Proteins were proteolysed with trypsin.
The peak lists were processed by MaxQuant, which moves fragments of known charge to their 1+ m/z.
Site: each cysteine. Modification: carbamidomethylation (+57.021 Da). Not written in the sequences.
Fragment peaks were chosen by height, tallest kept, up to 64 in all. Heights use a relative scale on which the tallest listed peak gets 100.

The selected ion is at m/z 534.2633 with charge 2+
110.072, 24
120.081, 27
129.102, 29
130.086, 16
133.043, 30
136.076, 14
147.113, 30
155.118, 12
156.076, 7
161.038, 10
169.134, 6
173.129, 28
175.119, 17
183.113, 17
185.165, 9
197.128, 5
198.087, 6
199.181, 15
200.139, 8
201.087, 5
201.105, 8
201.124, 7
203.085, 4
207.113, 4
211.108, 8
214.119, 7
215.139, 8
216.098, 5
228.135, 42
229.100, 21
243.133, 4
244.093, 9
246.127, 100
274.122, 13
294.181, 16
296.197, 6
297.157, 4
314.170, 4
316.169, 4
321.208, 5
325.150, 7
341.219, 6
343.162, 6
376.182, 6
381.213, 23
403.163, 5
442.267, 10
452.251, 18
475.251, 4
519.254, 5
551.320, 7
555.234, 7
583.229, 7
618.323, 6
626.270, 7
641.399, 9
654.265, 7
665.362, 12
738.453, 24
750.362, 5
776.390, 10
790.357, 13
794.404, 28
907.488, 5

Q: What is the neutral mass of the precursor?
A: Computed: 1066.512 Da. Method: (m/z − 1.00728) × 2.

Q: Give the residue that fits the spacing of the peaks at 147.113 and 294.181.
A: A difference of 147.068 is observed; it matches phenylalanine (F), residue mass 147.068.

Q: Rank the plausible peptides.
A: CLENVASFK
Assignment confidence: near certain
Alternatives: none in contention

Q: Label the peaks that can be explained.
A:
ion	m/z
a2	246.127
y1	147.113
a1	133.043
y1-H2O	129.102
y7	794.404
immonium F	120.081
y3	381.213
y4	452.251
y1-NH3	130.086
y2	294.181
b2	274.122
y6	665.362
y7-H2O	776.390
internal-EN	244.093
internal-LE-CO	215.139
y5	551.320
internal-ENV-H2O	325.150
internal-NV	214.119
internal-ENV	343.162
b3	403.163
y8	907.488
internal-EN-CO	216.098
internal-LE	243.133

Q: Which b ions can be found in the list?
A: b2 and b3.

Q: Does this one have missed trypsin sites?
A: The peptide contains none.